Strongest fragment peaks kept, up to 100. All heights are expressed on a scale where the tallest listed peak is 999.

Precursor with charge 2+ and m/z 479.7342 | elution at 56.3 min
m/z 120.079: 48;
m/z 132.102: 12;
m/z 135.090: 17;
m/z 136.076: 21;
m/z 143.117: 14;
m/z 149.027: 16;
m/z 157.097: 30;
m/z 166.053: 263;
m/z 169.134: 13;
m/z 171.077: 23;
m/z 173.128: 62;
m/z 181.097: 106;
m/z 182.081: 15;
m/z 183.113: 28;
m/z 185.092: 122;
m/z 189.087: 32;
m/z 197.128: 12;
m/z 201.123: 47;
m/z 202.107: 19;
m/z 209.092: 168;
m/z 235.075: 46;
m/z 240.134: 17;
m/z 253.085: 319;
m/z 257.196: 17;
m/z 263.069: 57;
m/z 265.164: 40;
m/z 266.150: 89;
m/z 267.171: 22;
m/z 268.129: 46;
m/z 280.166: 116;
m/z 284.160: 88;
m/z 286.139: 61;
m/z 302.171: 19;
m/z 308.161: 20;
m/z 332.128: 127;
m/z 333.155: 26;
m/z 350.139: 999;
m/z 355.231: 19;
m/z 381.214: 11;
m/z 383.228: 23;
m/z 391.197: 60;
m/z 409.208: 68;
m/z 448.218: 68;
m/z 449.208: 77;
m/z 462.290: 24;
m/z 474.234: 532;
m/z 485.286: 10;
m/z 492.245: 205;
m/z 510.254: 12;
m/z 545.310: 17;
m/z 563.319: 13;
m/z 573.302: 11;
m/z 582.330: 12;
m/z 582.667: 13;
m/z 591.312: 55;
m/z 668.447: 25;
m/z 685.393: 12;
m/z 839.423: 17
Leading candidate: [-17.0265]-QPVTTVPSM[+15.9949]
Confidence in the match: 99%
Precursor mass error: +6.4 ppm; Matched intensity: 73%; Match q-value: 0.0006; Taxon: Homo sapiens; Order not shown by the fragments: Q1-P2
Fragment ions: int PS-28 (157.097); y(1) (166.053); int PV-28 (169.134); int VT-28 (173.128); a(2) (181.097); int VT-18 (183.113); int PS (185.092); y(2)-64 (189.087); int PV (197.128); int VT (201.123); b(2) (209.092); y(2)-18 (235.075); y(2) (253.085); int VPS-18 (266.150); a(3) (280.166); int VPS (284.160); y(3)-64 (286.139); int VTT (302.171); b(3) (308.161); y(3)-18 (332.128); y(3) (350.139); a(4) (381.214); b(4)-18 (391.197); b(4) (409.208); y(4) (449.208); b(5)-18 (492.245); b(5) (510.254); b(6)-18 (591.312)

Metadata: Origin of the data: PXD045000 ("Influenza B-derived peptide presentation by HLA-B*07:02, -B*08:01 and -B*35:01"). Sample source (organism): Homo sapiens. Sample details: strain: C1R.B*35:01; material: B-lymphoblastoid cells; genotype: transfected with HLA-B*35:01; treatment: uninfected; extract: HLA class I peptides immunopurified with W6/32 antibody; fraction: pool 3. Peptides analyzed as is, no protease digest. The instrument was Q Exactive.